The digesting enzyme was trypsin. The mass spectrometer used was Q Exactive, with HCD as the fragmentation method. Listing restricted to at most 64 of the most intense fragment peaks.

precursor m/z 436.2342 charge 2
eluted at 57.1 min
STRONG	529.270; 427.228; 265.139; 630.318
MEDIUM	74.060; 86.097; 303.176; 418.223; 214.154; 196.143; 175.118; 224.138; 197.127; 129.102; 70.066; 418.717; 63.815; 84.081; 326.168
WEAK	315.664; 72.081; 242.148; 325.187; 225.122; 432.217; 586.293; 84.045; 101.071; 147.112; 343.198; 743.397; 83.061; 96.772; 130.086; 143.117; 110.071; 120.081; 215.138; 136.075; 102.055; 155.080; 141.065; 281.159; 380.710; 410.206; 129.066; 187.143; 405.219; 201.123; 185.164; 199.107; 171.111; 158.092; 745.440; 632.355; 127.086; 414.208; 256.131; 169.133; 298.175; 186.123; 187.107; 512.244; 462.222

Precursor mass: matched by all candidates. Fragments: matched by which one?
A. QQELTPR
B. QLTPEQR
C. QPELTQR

Selected: B, QLTPEQR.

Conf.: 0.99
Marked peaks: [(529.270, "y_4"), (427.228, "p-H2O^2"), (265.139, "y_4^2"), (630.318, "y_5"), (74.060, "imm(T)"), (86.097, "imm(L/I)"), (303.176, "y_2"), (214.154, "a_2"), (175.118, "y_1"), (224.138, "b_2-H2O"), (197.127, "internal LT-H2O"), (70.066, "imm(P)"), (326.168, "b_3-NH3"), (315.664, "y_5^2"), (242.148, "b_2"), (325.187, "b_3-H2O"), (225.122, "b_2-NH3"), (432.217, "y_3"), (84.045, "imm(E-H2O)"), (101.071, "a_1"), (343.198, "b_3"), (743.397, "y_6"), (215.138, "internal LT"), (102.055, "imm(E)"), (187.143, "internal LT-CO"), (199.107, "internal TP"), (171.111, "internal TP-CO"), (158.092, "y_1-NH3"), (414.208, "y_3-H2O"), (256.131, "y_4-H2O^2"), (512.244, "y_4-NH3")]